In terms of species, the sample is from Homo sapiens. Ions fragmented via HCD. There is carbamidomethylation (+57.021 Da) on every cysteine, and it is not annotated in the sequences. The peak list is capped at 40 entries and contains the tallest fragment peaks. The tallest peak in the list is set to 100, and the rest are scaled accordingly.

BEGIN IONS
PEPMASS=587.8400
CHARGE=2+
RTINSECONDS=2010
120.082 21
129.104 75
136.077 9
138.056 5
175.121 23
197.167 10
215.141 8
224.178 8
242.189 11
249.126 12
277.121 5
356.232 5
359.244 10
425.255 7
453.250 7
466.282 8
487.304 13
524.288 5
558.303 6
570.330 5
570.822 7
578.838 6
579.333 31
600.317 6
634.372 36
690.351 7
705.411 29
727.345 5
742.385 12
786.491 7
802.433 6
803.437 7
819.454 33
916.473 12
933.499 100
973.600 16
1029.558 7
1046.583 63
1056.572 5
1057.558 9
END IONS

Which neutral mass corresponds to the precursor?
The calculation (m/z − 1.00728) × 2 returns 1173.665 Da.

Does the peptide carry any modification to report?
No modifications to list.

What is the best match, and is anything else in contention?
KLNNAFQALR
Est. probability: 99%

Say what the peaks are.
| m/z | ion |
|---|---|
| 175.121 | y1+ +R |
| 359.244 | y3+ +AL |
| 487.304 | y4+ +Q |
| 634.372 | y5+ +F |
| 705.411 | y6+ +A |
| 819.454 | y7+ +N |
| 933.499 | y8+ +N |
| 1046.583 | y9+ +L |
| 242.189 | b2+ +KL |
| 356.232 | b3+ +N |
| 802.433 | y7-NH3+ |
| 916.473 | y8-NH3+ |
| 1029.558 | y9-NH3+ |
| 224.178 | b2-H2O+ |
| 453.250 | b4-NH3+ |
| 524.288 | b5-NH3+ |
| 578.838 | parent-H2O++ |
| 579.333 | parent-NH3++ |
| 120.082 | imm(F) |

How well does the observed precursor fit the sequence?
With a calculated m/z of 587.8382, the error comes to +3.1 ppm.